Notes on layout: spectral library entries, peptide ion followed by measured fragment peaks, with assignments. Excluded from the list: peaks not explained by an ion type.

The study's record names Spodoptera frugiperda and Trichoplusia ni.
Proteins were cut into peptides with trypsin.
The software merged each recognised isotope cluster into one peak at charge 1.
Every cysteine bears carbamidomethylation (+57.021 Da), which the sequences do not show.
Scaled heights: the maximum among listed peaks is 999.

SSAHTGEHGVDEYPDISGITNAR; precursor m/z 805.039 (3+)
110.072 239 imm H
136.076 336 imm Y
175.119 124 y1
213.087 351 PD internal
461.247 139 y4
631.352 319 y6
718.385 673 y7
831.468 408 y8
864.360 357 b9
935.433 102 a10
946.496 271 y9
963.422 201 b10
1043.548 999 y10
1060.443 182 b11-H2O
1078.455 721 b11
1179.500 188 a12
1189.485 182 b12-H2O
1207.495 668 b12
1342.569 258 a13
1370.559 266 b13
Assignment confidence: high

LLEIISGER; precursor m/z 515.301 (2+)
112.087 18 imm R-NH3
158.092 42 y1-NH3
175.119 258 y1
187.071 15 GE internal
199.180 999 a2
201.123 27 IS internal
215.139 161 LE-CO internal
225.123 29 LE-H2O internal
227.175 507 b2
243.134 186 LE internal
274.103 39 SGE internal
287.134 22 y2-NH3
328.222 19 a3
338.207 25 b3-H2O
344.156 56 y3-NH3
356.218 238 b3
361.182 98 y3
387.186 24 ISGE internal
431.188 119 y4-NH3
441.307 17 a4
448.215 387 y4
469.301 19 b4
543.287 16 y5-H2O
544.272 43 y5-NH3
561.299 509 y5
674.382 500 y6
785.412 151 y7-H2O
803.425 962 y7
916.508 164 y8
Assignment confidence: high